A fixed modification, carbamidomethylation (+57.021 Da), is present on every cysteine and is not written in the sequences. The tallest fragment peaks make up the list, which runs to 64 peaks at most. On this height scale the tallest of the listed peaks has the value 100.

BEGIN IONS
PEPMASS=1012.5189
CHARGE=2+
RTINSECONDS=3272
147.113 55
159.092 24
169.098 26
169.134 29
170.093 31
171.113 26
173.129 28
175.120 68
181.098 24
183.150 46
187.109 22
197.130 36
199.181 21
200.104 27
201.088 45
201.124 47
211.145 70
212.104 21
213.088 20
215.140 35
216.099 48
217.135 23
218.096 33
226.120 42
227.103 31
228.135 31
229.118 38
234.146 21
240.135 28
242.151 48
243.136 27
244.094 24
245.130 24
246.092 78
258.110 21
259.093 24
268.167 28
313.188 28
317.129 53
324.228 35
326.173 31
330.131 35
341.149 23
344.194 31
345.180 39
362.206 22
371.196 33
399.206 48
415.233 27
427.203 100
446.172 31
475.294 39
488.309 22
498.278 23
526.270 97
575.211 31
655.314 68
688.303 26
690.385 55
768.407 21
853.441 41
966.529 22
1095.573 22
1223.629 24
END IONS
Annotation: [(147.113, "y1"), (234.146, "y2"), (362.206, "y3"), (475.294, "y4"), (690.385, "y6"), (853.441, "y7"), (966.529, "y8"), (1095.573, "y9"), (1223.629, "y10"), (246.092, "b2"), (317.129, "b3"), (446.172, "b4"), (575.211, "b5"), (688.303, "b6"), (344.194, "y3-H2O"), (345.180, "y3-NH3"), (218.096, "a2"), (330.131, "int AEE"), (371.196, "int IQE")]
Suggested sequence: NMAEEIIQEIYSQIQSK
Reliability: probable
Other contenders: none close
Mods: none
Molecular formula: C87H142N22O31S
Error: +14.8 ppm
Bond coverage: 14 of 16
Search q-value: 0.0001
Protein: transketolase (TKT, H0UT42)
Position in protein: 234-250
Species: Cavia porcellus
Precursor neutral mass: 2023.023 Da
Order taken from the database: N1-M2, S12-Q13

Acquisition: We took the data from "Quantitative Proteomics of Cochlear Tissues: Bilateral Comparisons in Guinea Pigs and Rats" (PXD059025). The study's record names Rattus norvegicus and Cavia porcellus. The peptides result from digestion with trypsin. Note that the data were acquired on Q Exactive with HCD fragmentation.